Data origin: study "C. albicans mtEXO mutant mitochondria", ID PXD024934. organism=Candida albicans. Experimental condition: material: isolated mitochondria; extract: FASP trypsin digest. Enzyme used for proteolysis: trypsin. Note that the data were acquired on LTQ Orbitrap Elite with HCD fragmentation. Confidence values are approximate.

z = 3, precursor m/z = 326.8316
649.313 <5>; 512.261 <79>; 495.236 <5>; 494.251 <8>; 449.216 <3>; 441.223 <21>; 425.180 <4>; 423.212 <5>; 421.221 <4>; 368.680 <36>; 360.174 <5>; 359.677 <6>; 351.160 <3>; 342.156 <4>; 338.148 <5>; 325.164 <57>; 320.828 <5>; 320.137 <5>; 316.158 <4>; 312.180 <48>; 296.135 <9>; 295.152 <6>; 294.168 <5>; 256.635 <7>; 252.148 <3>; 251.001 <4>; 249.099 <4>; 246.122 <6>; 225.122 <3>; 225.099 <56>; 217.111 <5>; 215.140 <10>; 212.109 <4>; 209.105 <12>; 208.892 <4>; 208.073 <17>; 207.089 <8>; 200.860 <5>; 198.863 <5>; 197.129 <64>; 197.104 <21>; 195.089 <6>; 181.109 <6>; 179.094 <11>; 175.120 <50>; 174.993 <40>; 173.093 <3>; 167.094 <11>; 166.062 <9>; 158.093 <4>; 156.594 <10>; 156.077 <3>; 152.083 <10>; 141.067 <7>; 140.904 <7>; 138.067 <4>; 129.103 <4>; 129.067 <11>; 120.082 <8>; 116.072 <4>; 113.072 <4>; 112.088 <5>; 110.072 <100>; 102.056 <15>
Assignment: ELSHAEHR, probability 99%
Calculated monoisotopic mass: 977.4679 Da; Error: +5.2 ppm; Backbone bonds with an ion: 6 of 7; Source protein: Cytochrome c oxidase subunit (COX13, Q5ALV9); Residues: 80-87; Taxon: Candida albicans; Measured neutral mass: 977.473 Da; Peptide ends: one end was not made by the enzyme
Fragment assignments:
102.056 a(1)
110.072 H immonium
112.088 R-NH3 immonium
156.594 y(2)++
158.093 y(1)-NH3
175.120 y(1)
181.109 HA-CO internal
197.104 SH-CO internal
207.089 SH-H2O internal
209.105 HA internal
212.109 y(3)-H2O++
215.140 a(2)
217.111 y(5)+++
225.099 SH internal
225.122 b(2)-H2O
246.122 y(6)+++
256.635 y(4)++
294.168 y(2)-H2O
295.152 y(2)-NH3
296.135 SHA internal
312.180 y(2)
316.158 y(5)-H2O++
320.137 HAE-H2O internal
320.828 prec-H2O+++
325.164 y(5)++
338.148 HAE internal
359.677 y(6)-H2O++
368.680 y(6)++
423.212 y(3)-H2O
425.180 SHAE internal
441.223 y(3)
449.216 b(4)-H2O
494.251 y(4)-H2O
495.236 y(4)-NH3
512.261 y(4)